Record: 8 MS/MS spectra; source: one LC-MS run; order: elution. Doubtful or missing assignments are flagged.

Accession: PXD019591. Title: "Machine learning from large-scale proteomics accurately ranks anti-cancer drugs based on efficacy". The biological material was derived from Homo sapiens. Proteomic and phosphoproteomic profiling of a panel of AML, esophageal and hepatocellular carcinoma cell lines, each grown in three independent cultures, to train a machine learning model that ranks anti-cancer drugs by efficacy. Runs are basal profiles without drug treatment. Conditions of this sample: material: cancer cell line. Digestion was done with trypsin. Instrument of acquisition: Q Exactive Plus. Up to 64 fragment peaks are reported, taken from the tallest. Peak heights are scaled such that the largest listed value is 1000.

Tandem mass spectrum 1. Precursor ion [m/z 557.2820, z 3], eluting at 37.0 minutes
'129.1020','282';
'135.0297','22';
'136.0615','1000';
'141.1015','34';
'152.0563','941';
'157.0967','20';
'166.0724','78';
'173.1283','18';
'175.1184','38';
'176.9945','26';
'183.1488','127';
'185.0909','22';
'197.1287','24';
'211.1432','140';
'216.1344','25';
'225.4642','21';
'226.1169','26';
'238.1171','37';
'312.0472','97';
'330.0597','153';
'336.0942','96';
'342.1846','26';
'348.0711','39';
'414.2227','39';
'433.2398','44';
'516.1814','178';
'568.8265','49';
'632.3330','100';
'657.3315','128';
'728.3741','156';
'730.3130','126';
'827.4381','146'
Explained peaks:
ion	m/z
y4	433.2398
y6 +SH	657.3315
y7 +A	728.3741
y8 +V	827.4381
y8^2	414.2227
y11^2 +PVI	568.8265
b3 +PAS(ph)	336.0942
b7	730.3130
y1-H2O	129.1020
b3-H3PO4	238.1171
b5-H2O	516.1814
b7-H3PO4	632.3330
a2	141.1015
Best candidate: PAS(ph)PTPVIVASHTANK [90%]
Error: +0.3 ppm
Protein match: Coatomer subunit beta' (COPB2, P35606)
Location: 857-872
Neutral mass: 1668.824 Da

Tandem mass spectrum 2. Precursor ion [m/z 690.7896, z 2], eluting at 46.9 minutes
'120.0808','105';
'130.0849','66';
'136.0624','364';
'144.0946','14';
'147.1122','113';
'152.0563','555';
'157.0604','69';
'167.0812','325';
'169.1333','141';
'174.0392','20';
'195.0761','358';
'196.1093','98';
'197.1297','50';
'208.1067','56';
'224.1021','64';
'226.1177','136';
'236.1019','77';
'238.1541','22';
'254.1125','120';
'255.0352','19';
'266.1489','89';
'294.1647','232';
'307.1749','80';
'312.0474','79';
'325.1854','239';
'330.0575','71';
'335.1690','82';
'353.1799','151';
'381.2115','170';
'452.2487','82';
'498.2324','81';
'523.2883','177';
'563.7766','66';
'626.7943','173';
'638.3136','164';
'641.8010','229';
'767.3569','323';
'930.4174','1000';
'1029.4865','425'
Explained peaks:
ion	m/z
y1 +K	147.1122
y3 +SF	381.2115
y4 +A	452.2487
y5 +A	523.2883
y6 +D	638.3136
y7 +E	767.3569
y8 +Y	930.4174
y9 +V	1029.4865
y10^2 +P	563.7766
b2 +SS(ph)	255.0352
y1-NH3	130.0849
b2-H3PO4	157.0604
b3-H3PO4	254.1125
b4-H3PO4	353.1799
precursor-H3PO4^2	641.8010
internal-PV-CO	169.1333
internal-PV	197.1297
imm. F	120.0808
Best candidate: SS(ph)PVYEDAASFK [80%]; alternatively S(ph)SPVYEDAASFK [15%]
Protein match: Src substrate cortactin (CTTN, Q14247)
Location: 417-428
Neutral mass: 1379.565 Da

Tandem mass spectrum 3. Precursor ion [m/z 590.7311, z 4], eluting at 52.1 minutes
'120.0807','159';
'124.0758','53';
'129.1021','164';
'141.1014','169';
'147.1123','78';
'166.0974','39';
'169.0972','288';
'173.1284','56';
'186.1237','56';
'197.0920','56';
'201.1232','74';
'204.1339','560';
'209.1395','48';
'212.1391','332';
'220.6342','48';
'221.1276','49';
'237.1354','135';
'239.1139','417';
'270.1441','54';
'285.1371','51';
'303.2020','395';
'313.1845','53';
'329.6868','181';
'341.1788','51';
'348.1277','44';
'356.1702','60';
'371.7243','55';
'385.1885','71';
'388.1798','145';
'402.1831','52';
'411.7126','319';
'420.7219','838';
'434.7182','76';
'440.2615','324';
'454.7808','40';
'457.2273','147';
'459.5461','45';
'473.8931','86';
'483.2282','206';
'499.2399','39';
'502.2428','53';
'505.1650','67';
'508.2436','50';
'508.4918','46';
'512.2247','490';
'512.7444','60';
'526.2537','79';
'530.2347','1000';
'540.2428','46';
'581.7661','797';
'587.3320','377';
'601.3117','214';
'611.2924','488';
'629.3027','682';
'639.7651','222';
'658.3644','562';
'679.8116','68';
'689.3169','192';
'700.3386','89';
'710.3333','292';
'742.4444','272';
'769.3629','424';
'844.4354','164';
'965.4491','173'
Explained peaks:
ion	m/z
y1 +K	147.1123
y2 +G	204.1339
y3 +V	303.2020
y4 +H	440.2615
y4^2	220.6342
y5 +F	587.3320
y6 +A	658.3644
y6^2	329.6868
y8 +GE	844.4354
b2 +HT	239.1139
b5 +FSG	530.2347
b6 +V	629.3027
b7 +A	700.3386
y1-H2O	129.1021
y2-H2O	186.1237
y9-H3PO4^2	457.2273
b5-H2O	512.2247
b6-H2O	611.2924
b8-H3PO4	769.3629
b8-H3PO4^2	385.1885
b9-H3PO4^2	434.7182
b10-H3PO4^2	499.2399
a5	502.2428
a6	601.3117
internal-HV-CO	209.1395
internal-HV	237.1354
internal-AFH	356.1702
imm. F	120.0807
Best candidate: HTFSGVAS(ph)VES(ph)SS(ph)GEAFHVGK [55%]; alternatively HTFSGVAS(ph)VESS(ph)S(ph)GEAFHVGK [25%]; alternatively HTFSGVASVES(ph)S(ph)S(ph)GEAFHVGK [5%]; alternatively HTFSGVAS(ph)VES(ph)S(ph)SGEAFHVGK [5%]
Protein match: Alpha-2-HS-glycoprotein (AHSG, P12763)
Location: 313-333
Neutral mass: 2358.895 Da

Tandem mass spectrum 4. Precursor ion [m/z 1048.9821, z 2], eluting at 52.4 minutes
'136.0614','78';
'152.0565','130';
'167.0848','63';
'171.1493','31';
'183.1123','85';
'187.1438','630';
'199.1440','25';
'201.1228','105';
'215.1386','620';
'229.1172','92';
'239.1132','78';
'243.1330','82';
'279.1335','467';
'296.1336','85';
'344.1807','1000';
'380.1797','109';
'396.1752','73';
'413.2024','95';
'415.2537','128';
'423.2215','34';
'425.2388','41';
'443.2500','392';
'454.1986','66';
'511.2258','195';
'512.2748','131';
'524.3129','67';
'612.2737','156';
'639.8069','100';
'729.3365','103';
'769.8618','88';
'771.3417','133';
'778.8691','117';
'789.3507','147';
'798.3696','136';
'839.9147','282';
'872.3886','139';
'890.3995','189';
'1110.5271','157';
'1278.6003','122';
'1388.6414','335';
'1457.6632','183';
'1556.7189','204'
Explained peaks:
ion	m/z
y2 +PY	279.1335
y3 +T	380.1797
y8	789.3507
y9 +T	890.3995
y14	1388.6414
b2 +TL	215.1386
b3 +E	344.1807
b4 +V	443.2500
y8-H2O	771.3417
y9-H2O	872.3886
y15-H3PO4	1457.6632
y15-H3PO4^2	729.3365
y16-H3PO4	1556.7189
y16-H3PO4^2	778.8691
b4-H2O	425.2388
a2	187.1438
a4	415.2537
internal-VV-CO	171.1493
internal-VT-H2O	183.1123
internal-VV	199.1440
internal-VT	201.1228
internal-EV	229.1172
internal-HT	239.1132
internal-LE	243.1330
internal-GHT	296.1336
Best candidate: TLEVVS(ph)PSQSVTGSAGHTPY [90%]
Error: +1.6 ppm
Protein match: Microtubule-associated protein 1B (MAP1B, P46821)
Location: 1317-1336
Neutral mass: 2095.950 Da

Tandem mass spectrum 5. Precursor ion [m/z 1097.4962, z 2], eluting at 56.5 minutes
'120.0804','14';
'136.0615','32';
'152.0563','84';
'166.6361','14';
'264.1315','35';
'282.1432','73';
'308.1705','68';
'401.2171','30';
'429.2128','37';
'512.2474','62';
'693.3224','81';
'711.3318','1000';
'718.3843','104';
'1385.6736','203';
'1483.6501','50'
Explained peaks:
ion	m/z
y6	711.3318
b3 +LGH	308.1705
b7	718.3843
b15	1483.6501
y6-H2O	693.3224
b15-H3PO4	1385.6736
internal-PPS	282.1432
internal-PPSF	429.2128
imm. F	120.0804
Best candidate: LGHPEALSAGTGS(ph)PQPPSFTY [45%]; alternatively LGHPEALS(ph)AGTGSPQPPSFTY [10%]
Neutral mass: 2192.978 Da

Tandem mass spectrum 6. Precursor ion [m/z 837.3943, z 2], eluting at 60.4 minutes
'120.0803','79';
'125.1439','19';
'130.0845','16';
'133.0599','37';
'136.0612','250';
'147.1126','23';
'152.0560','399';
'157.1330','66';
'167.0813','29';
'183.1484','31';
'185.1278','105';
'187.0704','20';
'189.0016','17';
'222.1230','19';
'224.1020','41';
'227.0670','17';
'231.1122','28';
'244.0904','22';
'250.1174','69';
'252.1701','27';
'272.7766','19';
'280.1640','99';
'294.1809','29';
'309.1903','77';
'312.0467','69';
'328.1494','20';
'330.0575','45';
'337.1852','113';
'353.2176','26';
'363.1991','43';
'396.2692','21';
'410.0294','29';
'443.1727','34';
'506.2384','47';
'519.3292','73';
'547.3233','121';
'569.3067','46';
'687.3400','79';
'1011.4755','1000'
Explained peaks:
ion	m/z
y1 +K	147.1126
y2 +F	294.1809
y4 +QF	569.3067
y8	1011.4755
y8^2	506.2384
b2 +LA	185.1278
y1-NH3	130.0845
a2	157.1330
internal-DQ	244.0904
internal-PTE	328.1494
internal-PTED	443.1727
imm. F	120.0803
Best candidate: LATS(ph)PIPTEDQFFK [60%]; alternatively LAT(ph)SPIPTEDQFFK [5%]
Neutral mass: 1672.774 Da

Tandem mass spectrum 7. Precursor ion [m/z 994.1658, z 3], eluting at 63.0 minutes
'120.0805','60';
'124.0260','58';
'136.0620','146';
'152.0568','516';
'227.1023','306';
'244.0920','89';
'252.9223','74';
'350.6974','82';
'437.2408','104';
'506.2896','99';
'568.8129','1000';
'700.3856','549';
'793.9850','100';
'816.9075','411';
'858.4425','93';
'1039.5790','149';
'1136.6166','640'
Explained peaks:
ion	m/z
y6	700.3856
y6^2	350.6974
y10	1136.6166
y10^2	568.8129
b2 +NE	244.0920
internal-PE	227.1023
internal-PEIP	437.2408
Best candidate: NELS(ph)NSILSLQPEPEIPPELPPPRPH [20%]; alternatively NELSNSILS(ph)LQPEPEIPPELPPPRPH [20%]; alternatively NELSNS(ph)ILSLQPEPEIPPELPPPRPH [15%]
Neutral mass: 2979.476 Da

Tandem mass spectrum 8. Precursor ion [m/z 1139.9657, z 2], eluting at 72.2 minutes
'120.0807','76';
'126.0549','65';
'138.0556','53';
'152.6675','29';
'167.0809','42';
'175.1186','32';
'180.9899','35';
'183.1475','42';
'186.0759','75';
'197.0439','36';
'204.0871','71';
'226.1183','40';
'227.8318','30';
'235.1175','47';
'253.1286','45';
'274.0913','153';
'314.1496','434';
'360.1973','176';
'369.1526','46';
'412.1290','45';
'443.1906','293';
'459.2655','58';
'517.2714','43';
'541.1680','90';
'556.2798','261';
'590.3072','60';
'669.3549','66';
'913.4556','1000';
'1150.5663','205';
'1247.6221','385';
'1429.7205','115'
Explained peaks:
ion	m/z
y1 +R	175.1186
y3 +GQ	360.1973
y4 +V	459.2655
y5 +M	590.3072
y8 +PPE	913.4556
b3 +S(ph)PF	412.1290
b4 +E	541.1680
y11-H3PO4	1150.5663
y12-H3PO4	1247.6221
b2-H3PO4	167.0809
b3-H3PO4	314.1496
b4-H3PO4	443.1906
b5-H3PO4	556.2798
b6-H3PO4	669.3549
imm. F	120.0807
Best candidate: S(ph)PFEIIS(ph)PPAS(ph)PPEMVGQR [95%]
Error: -0.7 ppm
Protein match: Microtubule-associated protein 1A (MAP1A, P78559)
Location: 1791-1809
Neutral mass: 2277.917 Da